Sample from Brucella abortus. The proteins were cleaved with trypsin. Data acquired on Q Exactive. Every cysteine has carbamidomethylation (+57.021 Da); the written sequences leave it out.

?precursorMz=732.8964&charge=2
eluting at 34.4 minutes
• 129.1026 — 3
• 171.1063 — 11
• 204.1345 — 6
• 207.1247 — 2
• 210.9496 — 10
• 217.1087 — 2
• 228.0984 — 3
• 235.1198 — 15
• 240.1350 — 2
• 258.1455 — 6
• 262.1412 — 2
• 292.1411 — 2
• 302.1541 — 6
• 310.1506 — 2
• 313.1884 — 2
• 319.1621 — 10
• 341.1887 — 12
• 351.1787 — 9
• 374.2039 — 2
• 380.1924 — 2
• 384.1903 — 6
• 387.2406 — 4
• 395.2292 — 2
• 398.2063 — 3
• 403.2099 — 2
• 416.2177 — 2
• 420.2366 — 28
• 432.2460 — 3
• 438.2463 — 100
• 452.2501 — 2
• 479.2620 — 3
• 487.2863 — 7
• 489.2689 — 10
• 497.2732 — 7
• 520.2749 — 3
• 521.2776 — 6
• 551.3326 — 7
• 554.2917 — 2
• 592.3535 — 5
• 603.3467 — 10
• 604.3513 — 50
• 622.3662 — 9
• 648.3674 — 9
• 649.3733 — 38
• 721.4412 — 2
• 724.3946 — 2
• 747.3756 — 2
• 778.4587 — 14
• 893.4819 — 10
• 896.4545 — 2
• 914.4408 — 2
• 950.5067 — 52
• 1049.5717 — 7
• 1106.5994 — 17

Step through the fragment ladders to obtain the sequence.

The neutral mass calculated from the precursor m/z 732.8964 and charge 2+ is 1463.778 Da.

Beginning at water plus a proton (19.018), read the y ions from the C-terminus:
y2 204.1345: +185.1167 = tentatively G + K, order unknown
y3 341.1887: +137.0542 = H
y4 438.2463: +97.0576 = P
y5 551.3326: +113.0863 = L/I
y6 622.3662: +71.0336 = A
y7 721.4412: +99.0750 = V
y8 778.4587: +57.0175 = G
y9 893.4819: +115.0232 = a gap consistent with D
y10 950.5067: +57.0248 = G
y11 1049.5717: +99.0650 = V
y12 1106.5994: +57.0277 = G
What is left from the last y ion to MH+: 358.19 = an unresolved gap

b series from the N-terminal end, starting value H+ (1.007):
b 258.1455: +257.1382 = tentatively E + K, or R + T, order unknown
b 416.2177: +158.0722 = tentatively A + S, or G + T, order unknown

The complement of y 1106.5994 lies 101.05 from b 258.1455: T

From these steps alone: <gap 257.1382>TGVG<gap 115.0232>GVALPH<gap 185.1167>. Each L may be isoleucine.

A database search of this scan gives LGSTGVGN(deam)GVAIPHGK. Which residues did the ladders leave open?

- LGS: calculated 257.138, observed 257.1382
- N(deam): calculated 115.027, observed 115.0232
- GK: calculated 185.116, observed 185.1167
Peptide mass: 1463.773 Da (calculated).

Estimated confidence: 0.99
Assigned peaks:
* 438.2463 = y4
* 950.5067 = y10
* 420.2366 = y4-H2O
* 1106.5994 = y12
* 235.1198 = internal-PH
* 778.4587 = y8
* 341.1887 = y3
* 893.4819 = y9
* 622.3662 = y6
* 1049.5717 = y11
* 551.3326 = y5
* 497.2732 = b6-H2O
* 204.1345 = y2
* 258.1455 = b3
* 398.2063 = b5-H2O
* 129.1026 = y1-H2O
* 292.1411 = internal-PHG
* 896.4545 = b11-H2O
* 240.1350 = b3-H2O
* 416.2177 = b5
* 554.2917 = b7-H2O
* 724.3946 = p-NH3++
* 721.4412 = y7
* 207.1247 = internal-PH-CO